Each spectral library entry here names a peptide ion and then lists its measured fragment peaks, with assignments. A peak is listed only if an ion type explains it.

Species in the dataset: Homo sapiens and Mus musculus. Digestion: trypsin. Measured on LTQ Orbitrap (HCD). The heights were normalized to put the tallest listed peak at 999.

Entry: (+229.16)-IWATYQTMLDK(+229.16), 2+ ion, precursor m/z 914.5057
136.08 47 imm. Y
159.09 45 imm. W
212.10 21 int. QT-H2O
230.11 20 int. QT
230.13 21 int. WA-CO
230.17 999 intact tag
237.12 29 int. TY-CO
258.12 37 int. WA
265.12 15 int. TY
292.13 46 int. YQ
315.26 278 a1
341.16 39 int. WAT-H2O
343.25 400 b1
359.17 51 int. WAT
359.25 14 y1-NH3
375.17 23 int. TYQ-H2O
376.28 435 y1
393.18 31 int. TYQ
474.28 13 y2-NH3
491.30 110 y2
501.34 72 a2
529.33 260 b2
572.38 40 a3
600.37 267 b3
604.39 119 y3
673.42 46 a4
683.41 62 b4-H2O
701.42 211 b4
735.43 106 y4
818.47 20 y5-H2O
836.48 152 y5
846.47 52 b5-H2O
864.48 81 b5
946.52 16 y6-H2O
947.51 36 y6-NH3
964.54 71 y6
992.54 105 b6
1065.59 25 a7
1075.57 38 b7-H2O
1093.59 82 b7
1127.59 57 y7
1206.61 14 b8-H2O
1224.63 19 b8
1228.64 60 y8
1299.68 48 y9
1337.71 12 b9
1452.74 34 b10
1485.76 43 y10
Match probability: 99%

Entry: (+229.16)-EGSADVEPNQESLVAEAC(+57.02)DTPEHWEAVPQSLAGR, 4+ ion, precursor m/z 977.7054
110.07 115 imm. H
133.04 39 imm. C(cam)
158.09 37 y1-NH3
171.11 43 int. VA
173.13 37 int. SL-CO
175.12 135 y1
201.09 54 int. AE
201.12 37 int. SL
209.09 38 int. EP-H2O
212.10 183 int. PN
217.08 43 int. ES
226.12 57 int. PQ
227.10 43 int. EP
230.17 604 intact tag
232.07 35 int. AC(+57.02)
243.11 54 int. NQ
258.11 46 int. QE
303.18 53 y3
313.15 45 int. PQS
331.22 45 a1
340.16 190 int. PNQ
359.21 68 b1
364.16 58 int. PEH
469.20 78 int. EPNQ
503.27 73 b3
503.29 49 y5
574.30 76 b4
689.33 946 b5
711.38 62 y7-NH3
728.40 736 y7
750.32 38 int. PEHWEA
760.40 50 a6
788.40 363 b6
827.47 104 y8
889.45 166 a7
898.51 191 y9
899.43 35 b7-H2O
917.44 999 b7
1027.55 231 y10
1128.54 70 b9
1213.63 305 y11
1350.69 109 y12
1576.78 183 y14
1677.83 39 y15
Match probability: 99%

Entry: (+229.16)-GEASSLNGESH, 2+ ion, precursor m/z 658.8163
110.07 463 imm. H
156.08 999 y1
159.08 10 int. AS
172.07 41 int. NG
187.07 22 int. GE
225.10 264 y2-H2O
228.13 15 int. LN
230.17 182 intact tag
243.11 344 y2
259.20 22 a1
285.16 14 int. LNG
287.19 49 b1
301.11 12 int. NGE
354.14 41 y3-H2O
372.15 11 y3
388.24 99 a2
411.16 18 y4-H2O
416.23 241 b2
429.17 35 y4
459.28 71 a3
487.27 176 b3
526.19 11 y5-NH3
543.21 18 y5
546.31 77 a4
556.29 74 b4-H2O
574.30 271 b4
633.34 199 a5
639.28 10 y6-NH3
643.32 187 b5-H2O
661.33 492 b5
746.42 126 a6
756.41 62 b6-H2O
774.42 160 b6
860.46 41 a7
888.46 166 b7
917.49 26 a8
927.47 13 b8-H2O
945.48 126 b8
1046.53 91 a9
1057.50 18 b9-NH3
1074.52 85 b9
1133.56 24 a10
1143.55 13 b10-H2O
1161.55 18 b10
Match probability: 99%

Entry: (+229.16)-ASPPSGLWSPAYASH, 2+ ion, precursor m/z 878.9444
110.07 385 imm. H
136.08 156 imm. Y
141.10 96 int. PA-CO
156.08 999 y1
157.10 70 int. SP-CO
159.09 359 imm. W
167.08 26 int. SP-H2O
169.10 248 int. PA
185.09 117 int. SP
207.11 44 int. AY-CO
224.10 24 int. PSG-H2O
225.10 299 y2-H2O
230.17 557 intact tag
235.11 60 int. AY
238.12 41 int. SPA-H2O
242.11 60 int. PSG
243.11 487 y2
256.13 105 int. SPA
273.21 190 a1
282.14 50 int. SPP
296.13 52 y3-H2O
301.21 343 b1
314.15 171 y3
322.14 24 int. YAS
332.16 153 int. PAY
339.17 104 int. PPSG
355.20 64 int. PSGL
360.24 190 a2
370.23 86 b2-H2O
388.24 533 b2
403.20 61 int. PAYA
452.25 139 int. PPSGL
467.28 30 b3-H2O
477.21 86 y4
485.29 39 b3
490.23 49 int. PAYAS
638.33 87 int. PPSGLW
641.38 38 a5
645.30 96 y6
669.37 129 b5
698.40 61 a6
708.39 71 b6-H2O
726.40 582 b6
732.33 30 y7
811.48 288 a7
839.48 636 b7
997.56 147 a8
1025.56 199 b8
1084.59 86 a9
1094.58 109 b9-H2O
1112.59 186 b9
1252.69 33 a11
1280.68 32 b11
Match probability: 99%

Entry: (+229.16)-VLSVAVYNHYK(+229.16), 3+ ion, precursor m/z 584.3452
110.07 379 imm. H
136.08 415 imm. Y
171.11 21 int. VA
224.11 32 int. NH-CO
230.17 453 intact tag
252.11 64 int. NH
258.14 19 int. SVA
273.13 41 int. HY-CO
278.11 23 int. YN
301.13 33 int. HY
301.24 71 a1
329.24 164 b1
338.70 158 y3 2+
359.25 17 y1-NH3
371.23 23 int. LSVA
376.28 530 y1
387.21 41 y4-NH3 2+
395.72 28 y4 2+
414.33 17 a2
415.17 52 int. YNH
442.32 157 b2
468.74 59 y5-NH3 2+
477.25 23 y5 2+
501.36 20 a3
511.34 90 b3-H2O
529.35 395 b3
539.34 779 y2
578.67 64 prec-NH3 3+
600.43 75 a4
610.41 137 b4-H2O
628.42 504 b4
671.46 40 a5
676.40 213 y3
699.46 999 b5
770.53 53 a6
772.43 16 y4-H2O
773.41 55 y4-NH3
790.44 140 y4
798.53 434 b6
933.60 18 a7
936.48 61 y5-NH3
953.50 96 y5
961.59 101 b7
1035.54 16 y6-NH3
1047.64 16 a8
1052.57 25 y6
1075.63 96 b8
1106.58 20 y7-NH3
1123.61 22 y7
Match probability: 99%

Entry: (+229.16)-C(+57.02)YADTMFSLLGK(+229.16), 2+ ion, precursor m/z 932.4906
120.08 44 imm. F
136.08 22 imm. Y
201.12 14 int. SL
207.11 14 int. YA-CO
230.17 999 intact tag
233.09 25 int. TM
235.11 37 int. YA
279.12 16 int. MF
288.12 21 int. ADT
348.14 15 int. MFS-H2O
350.13 17 int. YAD
362.21 343 a1
366.15 17 int. MFS
376.28 215 y1
390.20 513 b1
433.30 451 y2
451.18 21 int. YADT
525.27 138 a2
546.38 251 y3
553.26 212 b2
596.31 59 a3
624.30 151 b3
659.46 102 y4
739.33 653 b4
746.50 149 y5
812.38 63 a5
822.36 60 b5-H2O
840.37 287 b5
893.56 97 y6
894.57 103 y6 13C
943.42 60 a6
953.40 43 b6-H2O
954.41 47 b6-H2O 13C
971.41 204 b6
1024.60 28 y7
1090.49 44 a7
1118.48 116 b7
1125.65 67 y8
1177.52 24 a8
1187.50 83 b8-H2O
1205.51 114 b8
1240.68 26 y9
1290.60 19 a9
1300.59 27 b9-H2O
1311.71 14 y10
1318.60 27 b9
Match probability: 99%